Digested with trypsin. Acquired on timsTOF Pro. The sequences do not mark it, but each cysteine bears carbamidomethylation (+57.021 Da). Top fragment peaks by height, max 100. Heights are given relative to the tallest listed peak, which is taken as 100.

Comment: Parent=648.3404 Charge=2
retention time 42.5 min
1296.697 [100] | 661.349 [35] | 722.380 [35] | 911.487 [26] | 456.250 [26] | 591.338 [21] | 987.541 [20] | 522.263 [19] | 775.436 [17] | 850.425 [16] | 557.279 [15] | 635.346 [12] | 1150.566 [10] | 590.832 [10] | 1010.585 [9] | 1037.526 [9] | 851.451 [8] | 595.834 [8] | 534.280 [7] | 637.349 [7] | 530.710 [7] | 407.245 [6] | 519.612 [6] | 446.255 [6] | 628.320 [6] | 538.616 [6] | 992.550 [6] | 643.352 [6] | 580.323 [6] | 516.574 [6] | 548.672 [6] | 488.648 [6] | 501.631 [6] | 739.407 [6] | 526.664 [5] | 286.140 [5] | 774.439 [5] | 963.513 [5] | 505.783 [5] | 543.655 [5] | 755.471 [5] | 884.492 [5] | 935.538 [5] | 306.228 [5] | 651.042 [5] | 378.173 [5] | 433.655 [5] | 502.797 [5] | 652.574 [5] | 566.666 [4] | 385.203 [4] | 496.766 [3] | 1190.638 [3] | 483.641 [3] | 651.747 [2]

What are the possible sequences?
DGLVHISQIADK (0.99)

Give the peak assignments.
661.35 (y6), 722.38 (b7), 911.49 (y8), 456.25 (y8 2+), 522.26 (b5), 850.43 (b8), 557.28 (y5-NH3), 635.35 (b6), 590.83 (y11 2+), 446.26 (y4), 992.55 (y9-H2O), 643.35 (y6-H2O), 286.14 (b3), 774.44 (y7), 963.51 (b9), 505.78 (y9 2+), 385.20 (b4), 496.77 (y9-H2O 2+)

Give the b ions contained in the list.
b3, b4, b5, b6, b7, b8 and b9.